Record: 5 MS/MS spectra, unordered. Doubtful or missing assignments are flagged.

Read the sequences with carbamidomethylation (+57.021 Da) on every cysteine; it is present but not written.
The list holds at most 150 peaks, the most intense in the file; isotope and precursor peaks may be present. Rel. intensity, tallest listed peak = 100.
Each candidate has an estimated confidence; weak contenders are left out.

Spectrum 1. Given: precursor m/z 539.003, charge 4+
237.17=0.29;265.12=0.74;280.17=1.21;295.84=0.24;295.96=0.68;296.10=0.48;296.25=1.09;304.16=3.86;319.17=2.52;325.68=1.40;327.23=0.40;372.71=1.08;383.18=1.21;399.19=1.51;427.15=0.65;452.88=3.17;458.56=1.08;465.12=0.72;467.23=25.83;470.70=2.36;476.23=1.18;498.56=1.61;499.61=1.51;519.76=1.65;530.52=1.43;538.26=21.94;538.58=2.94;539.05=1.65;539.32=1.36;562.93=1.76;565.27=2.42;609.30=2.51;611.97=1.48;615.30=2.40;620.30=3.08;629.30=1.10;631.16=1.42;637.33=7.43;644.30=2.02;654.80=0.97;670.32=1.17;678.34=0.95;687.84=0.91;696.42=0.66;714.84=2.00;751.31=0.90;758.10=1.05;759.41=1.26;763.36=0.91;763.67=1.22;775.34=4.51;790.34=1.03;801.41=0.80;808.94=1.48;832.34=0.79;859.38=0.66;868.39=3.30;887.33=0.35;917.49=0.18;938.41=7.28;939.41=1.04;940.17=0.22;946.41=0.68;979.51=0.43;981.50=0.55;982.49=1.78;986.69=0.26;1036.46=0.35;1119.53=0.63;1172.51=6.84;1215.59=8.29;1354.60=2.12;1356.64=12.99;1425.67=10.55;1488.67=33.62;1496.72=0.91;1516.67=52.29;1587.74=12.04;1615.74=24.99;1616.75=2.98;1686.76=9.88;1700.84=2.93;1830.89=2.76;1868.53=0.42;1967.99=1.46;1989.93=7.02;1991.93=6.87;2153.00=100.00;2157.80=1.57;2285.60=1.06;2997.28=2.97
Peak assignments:
296.10 a(2)
304.16 y(2)
319.17 y(5)(2+)
399.19 y(6)(2+)
452.88 b(10)(3+)
467.23 y(3)
562.93 b(13)(3+)
620.30 y(5)-17
637.33 y(5)
670.32 b(10)-17(2+)
678.34 internal PHLACV
868.39 y(7)
938.41 b(6)
939.41 b(6) iso1
981.50 y(8)
1172.51 b(8)
1215.59 y(10)
1356.64 b(10)
1488.67 a(11)
1516.67 b(11)
1587.74 a(12)
1615.74 b(12)
1616.75 b(12) iso1
1686.76 b(13)
1700.84 y(13)
1989.93 y(15)
2153.00 precursor
Ranking:
1. YCEK(+86.04)RDPHLACVAYER (confidence 85%)
Stretches of unproven order: C2-E3, K4-D6, P7-H8, E15-R16

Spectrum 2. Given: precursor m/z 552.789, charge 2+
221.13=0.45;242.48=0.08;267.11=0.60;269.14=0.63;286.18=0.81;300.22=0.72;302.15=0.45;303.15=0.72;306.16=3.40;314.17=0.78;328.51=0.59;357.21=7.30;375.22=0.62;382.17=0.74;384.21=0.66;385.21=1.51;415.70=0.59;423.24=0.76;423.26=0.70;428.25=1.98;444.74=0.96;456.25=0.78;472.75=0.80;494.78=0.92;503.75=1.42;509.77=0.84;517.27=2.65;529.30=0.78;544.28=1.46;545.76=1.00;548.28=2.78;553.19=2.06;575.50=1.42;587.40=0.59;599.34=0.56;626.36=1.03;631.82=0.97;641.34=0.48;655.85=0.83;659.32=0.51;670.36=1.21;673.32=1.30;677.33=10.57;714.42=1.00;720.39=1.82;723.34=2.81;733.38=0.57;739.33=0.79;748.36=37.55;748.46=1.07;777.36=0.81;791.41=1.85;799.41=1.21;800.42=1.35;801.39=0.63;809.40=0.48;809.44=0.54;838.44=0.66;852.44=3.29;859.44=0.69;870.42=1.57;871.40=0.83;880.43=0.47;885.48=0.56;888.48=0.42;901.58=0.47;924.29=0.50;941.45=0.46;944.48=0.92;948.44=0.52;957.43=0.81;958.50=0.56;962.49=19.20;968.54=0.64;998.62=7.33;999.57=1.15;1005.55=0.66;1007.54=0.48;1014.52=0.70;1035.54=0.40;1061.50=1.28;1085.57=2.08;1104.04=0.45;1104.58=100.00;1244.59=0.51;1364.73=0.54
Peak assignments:
286.18 internal AK(+86.04)
306.16 y(2)
357.21 b(3)
428.25 b(4)
472.75 y(7)-18(2+)
517.27 y(8)(2+)
544.28 precursor-17(2+)
548.28 y(4)
659.32 y(5)-18
670.36 b(6)
677.33 y(5)
748.36 y(6)
799.41 b(7)
944.48 y(7)-18
962.49 y(7)
Ranking:
1. AAK(+86.04)AELEMR (confidence 90%)
Stretches of unproven order: M8-R9

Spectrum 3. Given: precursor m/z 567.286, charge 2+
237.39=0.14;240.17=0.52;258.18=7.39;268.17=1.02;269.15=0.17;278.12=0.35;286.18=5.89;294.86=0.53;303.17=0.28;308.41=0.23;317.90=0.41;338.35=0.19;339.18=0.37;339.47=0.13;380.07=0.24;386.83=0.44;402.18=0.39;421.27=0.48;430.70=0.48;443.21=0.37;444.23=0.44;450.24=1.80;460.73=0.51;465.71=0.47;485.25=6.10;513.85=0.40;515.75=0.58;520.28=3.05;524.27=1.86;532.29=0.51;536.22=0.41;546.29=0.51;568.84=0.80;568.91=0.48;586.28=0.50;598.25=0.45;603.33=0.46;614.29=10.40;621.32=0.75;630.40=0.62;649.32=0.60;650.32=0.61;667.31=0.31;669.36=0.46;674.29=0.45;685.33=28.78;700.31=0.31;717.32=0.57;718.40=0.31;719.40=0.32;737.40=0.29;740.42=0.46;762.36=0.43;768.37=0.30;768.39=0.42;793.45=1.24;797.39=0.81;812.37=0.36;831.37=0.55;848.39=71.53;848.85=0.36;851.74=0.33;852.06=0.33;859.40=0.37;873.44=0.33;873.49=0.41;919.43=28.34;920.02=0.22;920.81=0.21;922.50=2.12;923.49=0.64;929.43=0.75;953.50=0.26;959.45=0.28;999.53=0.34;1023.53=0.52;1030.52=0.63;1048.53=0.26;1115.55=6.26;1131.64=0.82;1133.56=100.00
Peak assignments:
258.18 a(2)
268.17 b(2)-18
269.15 b(2)-17
286.18 b(2)
485.25 y(3)
520.28 b(4)
614.29 y(4)
621.32 a(5)
649.32 b(5)
667.31 y(5)-18
685.33 y(5)
831.37 y(6)-17
848.39 y(6)
919.43 y(7)
959.45 b(7)
1133.56 precursor
Ranking:
1. K(+86.04)AYAEFYR (confidence 90%)
Stretches of unproven order: F6-Y7

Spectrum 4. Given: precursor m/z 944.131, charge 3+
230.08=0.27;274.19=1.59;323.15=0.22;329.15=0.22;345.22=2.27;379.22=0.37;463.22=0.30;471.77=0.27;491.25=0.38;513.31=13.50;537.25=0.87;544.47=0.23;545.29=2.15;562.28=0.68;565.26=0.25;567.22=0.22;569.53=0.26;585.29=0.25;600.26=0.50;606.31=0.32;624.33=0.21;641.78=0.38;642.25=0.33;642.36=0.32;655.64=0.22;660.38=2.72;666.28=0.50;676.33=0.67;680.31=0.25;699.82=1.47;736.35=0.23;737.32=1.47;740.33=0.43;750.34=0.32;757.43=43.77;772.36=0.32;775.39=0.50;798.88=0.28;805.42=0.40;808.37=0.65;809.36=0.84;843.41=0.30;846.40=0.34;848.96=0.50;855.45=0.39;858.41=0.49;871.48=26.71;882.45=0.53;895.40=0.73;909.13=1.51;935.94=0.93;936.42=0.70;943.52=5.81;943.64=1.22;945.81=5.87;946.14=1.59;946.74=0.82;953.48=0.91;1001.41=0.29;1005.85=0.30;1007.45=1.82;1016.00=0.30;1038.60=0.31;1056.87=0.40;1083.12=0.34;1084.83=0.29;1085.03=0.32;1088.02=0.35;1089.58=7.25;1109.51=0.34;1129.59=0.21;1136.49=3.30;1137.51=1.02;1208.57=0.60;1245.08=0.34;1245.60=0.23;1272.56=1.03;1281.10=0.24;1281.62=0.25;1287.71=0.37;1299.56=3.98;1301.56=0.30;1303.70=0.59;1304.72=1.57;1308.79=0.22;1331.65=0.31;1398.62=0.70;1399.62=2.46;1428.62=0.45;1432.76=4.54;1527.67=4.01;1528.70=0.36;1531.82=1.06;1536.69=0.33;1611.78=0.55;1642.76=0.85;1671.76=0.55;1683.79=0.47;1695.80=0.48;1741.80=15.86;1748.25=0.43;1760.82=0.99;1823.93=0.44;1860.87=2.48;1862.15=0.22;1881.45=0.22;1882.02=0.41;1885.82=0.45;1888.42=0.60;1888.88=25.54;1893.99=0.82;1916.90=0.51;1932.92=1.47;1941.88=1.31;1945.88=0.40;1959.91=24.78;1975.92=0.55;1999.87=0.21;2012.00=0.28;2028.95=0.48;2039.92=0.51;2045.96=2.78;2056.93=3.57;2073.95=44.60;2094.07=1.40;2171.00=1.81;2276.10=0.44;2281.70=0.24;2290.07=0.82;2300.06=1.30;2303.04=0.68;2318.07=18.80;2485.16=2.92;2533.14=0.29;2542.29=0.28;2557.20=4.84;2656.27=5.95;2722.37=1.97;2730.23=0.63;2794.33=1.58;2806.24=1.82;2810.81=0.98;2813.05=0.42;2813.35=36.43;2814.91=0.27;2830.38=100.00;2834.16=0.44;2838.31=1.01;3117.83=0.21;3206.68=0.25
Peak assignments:
274.19 y(2)
323.15 b(3)
345.22 y(3)
379.22 y(7)(2+)
463.22 internal AEYV
471.77 y(9)(2+)
491.25 internal EK(+86.04)F
513.31 y(5)
537.25 b(5)
545.29 y(10)(2+)
562.28 internal EK(+86.04)FA
606.31 internal YVEK(+86.04)
641.78 b(12)-17(2+)
660.38 y(6)
666.28 b(6)
699.82 b(13)(2+)
737.32 b(7)
757.43 y(7)
871.48 y(8)
935.94 b(16)-18(2+)
936.42 b(9)
1007.45 b(10)
1089.58 y(10)
1136.49 b(11)
1137.51 b(11) iso1
1299.56 b(12)
1303.70 y(11)
1398.62 b(13)
1432.76 y(12)
1527.67 b(14)
1531.82 y(13)
1741.80 b(15)
1823.93 y(15)
1860.87 a(16)
1888.88 b(16)
1941.88 b(17)-18
1959.91 b(17)
2045.96 a(18)
2056.93 b(18)-17
2073.95 b(18)
2094.07 y(18)
2171.00 b(19)
2290.07 a(20)
2300.06 b(20)-18
2318.07 b(20)
2557.20 b(23)
2656.27 b(24)
2830.38 precursor
Ranking:
1. GHQDVEAAQAEYVEK(+86.04)FANPFPAAVR (confidence 90%)
Stretches of unproven order: G1-Q3, D4-V5, A8-Q9, P21-A22

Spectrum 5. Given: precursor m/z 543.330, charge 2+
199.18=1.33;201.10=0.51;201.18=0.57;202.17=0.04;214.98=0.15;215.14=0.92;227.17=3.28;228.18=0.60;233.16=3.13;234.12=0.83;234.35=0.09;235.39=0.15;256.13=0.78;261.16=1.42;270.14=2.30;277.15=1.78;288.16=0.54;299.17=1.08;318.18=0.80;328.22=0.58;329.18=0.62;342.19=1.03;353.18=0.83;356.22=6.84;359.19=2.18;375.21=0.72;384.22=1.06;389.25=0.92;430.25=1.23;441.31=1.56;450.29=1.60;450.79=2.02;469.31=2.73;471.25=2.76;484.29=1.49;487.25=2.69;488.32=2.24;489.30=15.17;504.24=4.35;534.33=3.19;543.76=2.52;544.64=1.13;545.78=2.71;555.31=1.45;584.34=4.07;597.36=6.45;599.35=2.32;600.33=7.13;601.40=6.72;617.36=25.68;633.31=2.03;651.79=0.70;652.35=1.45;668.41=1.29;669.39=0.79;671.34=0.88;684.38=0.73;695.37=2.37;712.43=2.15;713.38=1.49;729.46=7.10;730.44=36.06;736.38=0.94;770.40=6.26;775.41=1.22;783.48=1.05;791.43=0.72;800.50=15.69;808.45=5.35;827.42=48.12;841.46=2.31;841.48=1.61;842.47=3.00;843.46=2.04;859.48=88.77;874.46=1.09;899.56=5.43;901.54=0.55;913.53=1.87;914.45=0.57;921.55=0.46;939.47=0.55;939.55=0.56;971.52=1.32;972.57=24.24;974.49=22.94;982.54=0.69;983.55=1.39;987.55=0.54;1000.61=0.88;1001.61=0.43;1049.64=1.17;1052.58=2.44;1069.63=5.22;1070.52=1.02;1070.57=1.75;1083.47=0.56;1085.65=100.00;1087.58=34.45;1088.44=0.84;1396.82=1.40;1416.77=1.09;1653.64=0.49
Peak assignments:
199.18 a(2)
227.17 b(2)
328.22 a(3)
356.22 b(3)
430.25 y(7)(2+)
441.31 a(4)
469.31 b(4)
471.25 internal QAGK(+86.04)
489.30 y(4)
534.33 precursor-18(2+)
597.36 b(5)
600.33 y(5)-17
617.36 y(5)
730.44 y(6)
841.48 y(7)-18
859.48 y(7)
921.55 b(8)-18
939.55 b(8)
972.57 y(8)
1085.65 precursor
Ranking:
1. LLELQAGK(+86.04)K (confidence 80%)
2. LLELQAGKK(+86.04) (confidence 10%)

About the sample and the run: Derived from Mus musculus. Digestion was done with trypsin. MS/MS acquired on timsTOF Pro. Multiply charged fragments may be listed at their singly charged m/z, since the data were charge-deconvoluted.